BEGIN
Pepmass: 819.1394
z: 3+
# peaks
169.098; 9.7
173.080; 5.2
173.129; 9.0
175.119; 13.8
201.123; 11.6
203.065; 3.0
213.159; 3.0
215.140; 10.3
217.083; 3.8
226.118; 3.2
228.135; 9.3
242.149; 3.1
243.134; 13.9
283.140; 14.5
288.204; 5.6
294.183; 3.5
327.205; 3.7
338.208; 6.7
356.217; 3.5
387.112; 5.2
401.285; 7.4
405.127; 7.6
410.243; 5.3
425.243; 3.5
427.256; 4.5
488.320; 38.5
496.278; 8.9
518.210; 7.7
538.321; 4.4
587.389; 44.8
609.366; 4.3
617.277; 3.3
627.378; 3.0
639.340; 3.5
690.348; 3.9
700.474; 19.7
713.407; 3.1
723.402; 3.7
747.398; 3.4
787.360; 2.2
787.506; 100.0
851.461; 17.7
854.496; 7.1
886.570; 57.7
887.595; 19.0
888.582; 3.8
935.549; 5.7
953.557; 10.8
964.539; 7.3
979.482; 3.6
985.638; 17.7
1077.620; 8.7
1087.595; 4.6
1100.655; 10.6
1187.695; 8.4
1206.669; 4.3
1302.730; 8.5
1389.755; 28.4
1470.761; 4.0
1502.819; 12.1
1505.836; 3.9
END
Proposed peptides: {"ELLASIGGLVLSDSDVVSLVSLLR": "confident"}
Molecular formula: C109H191N27O36; Precursor mass error: +0.8 ppm; Explained intensity: 76%; Backbone bonds with an ion: 19 of 23; Protein's organism: Danio rerio; Order not fixed by the main ion series: E1-L2, S5-I6, G7-L9
Marked peaks:
y7: 787.506
y8: 886.570
y5: 587.389
y4: 488.320
y13: 1389.755
y6: 700.474
y9: 985.638
b2: 243.134
y1: 175.119
y14: 1502.819
internal SI: 201.123
b10: 953.557
y10: 1100.655
a2: 215.140
internal IGG: 228.135
internal SI-CO: 173.129
b5-H2O: 496.278
y12: 1302.730
y11: 1187.695
internal SDSD: 405.127
y3: 401.285
b9: 854.496
b3-H2O: 338.208
b10-H2O: 935.549
y2: 288.204
b4: 427.256
b6-H2O: 609.366
b15: 1470.761
internal GGLV: 327.205
b8-H2O: 723.402
b3: 356.217
internal LV: 213.159
b6: 627.378
internal SD: 203.065

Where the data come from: The sample was taken from Danio rerio. The sample: material: regenerating mandible tissue. The digest was prepared with trypsin. Acquisition instrument: Q Exactive HF. Processing: isotope clusters collapsed and converted to charge 1; other peaks left as measured.